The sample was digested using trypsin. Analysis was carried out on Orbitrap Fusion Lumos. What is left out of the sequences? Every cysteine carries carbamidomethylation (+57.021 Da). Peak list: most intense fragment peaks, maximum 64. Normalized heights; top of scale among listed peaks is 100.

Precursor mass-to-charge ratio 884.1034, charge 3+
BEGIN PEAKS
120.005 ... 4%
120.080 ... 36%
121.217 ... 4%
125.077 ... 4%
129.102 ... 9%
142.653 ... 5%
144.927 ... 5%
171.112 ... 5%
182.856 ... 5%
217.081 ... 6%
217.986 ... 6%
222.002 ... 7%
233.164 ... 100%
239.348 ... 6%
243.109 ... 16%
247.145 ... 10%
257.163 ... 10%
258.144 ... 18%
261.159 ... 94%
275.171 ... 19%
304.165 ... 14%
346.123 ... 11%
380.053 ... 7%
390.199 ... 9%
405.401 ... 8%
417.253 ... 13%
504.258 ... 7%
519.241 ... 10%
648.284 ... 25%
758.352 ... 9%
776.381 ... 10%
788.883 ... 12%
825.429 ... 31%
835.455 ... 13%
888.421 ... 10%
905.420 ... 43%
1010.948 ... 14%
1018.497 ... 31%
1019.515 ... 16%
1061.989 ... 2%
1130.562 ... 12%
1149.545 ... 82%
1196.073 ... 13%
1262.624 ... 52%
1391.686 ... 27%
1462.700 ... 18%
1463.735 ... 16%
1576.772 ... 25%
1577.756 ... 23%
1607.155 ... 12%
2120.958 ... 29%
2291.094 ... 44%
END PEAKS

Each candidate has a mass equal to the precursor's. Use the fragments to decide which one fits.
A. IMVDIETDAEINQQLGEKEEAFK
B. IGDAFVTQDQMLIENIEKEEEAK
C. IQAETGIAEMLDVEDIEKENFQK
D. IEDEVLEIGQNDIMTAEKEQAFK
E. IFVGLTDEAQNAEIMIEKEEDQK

E. Ion types: b and y; matched: 0 for A, 1 for B, 1 for C, 1 for D and 18 for E.

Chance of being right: 99%
Assignments: a2 = 233.16, b2 = 261.16, y9 = 1149.55, y10 = 1262.62, y20 = 2291.09, y7 = 905.42, imm. F = 120.08, y8 = 1018.50, y18 = 2120.96, y11 = 1391.69, y5 = 648.28, y13 = 1576.77, y2 = 275.17, y12 = 1462.70, y2-NH3 = 258.14, internal QN = 243.11, internal FVG = 304.17, b4 = 417.25, y13²⁺ = 788.88, internal TDE = 346.12, y15²⁺ = 888.42, y6 = 776.38, y4 = 519.24, internal FV = 247.15, y2-H2O = 257.16, y1-H2O = 129.10, y3 = 390.20, internal TD = 217.08, internal GL = 171.11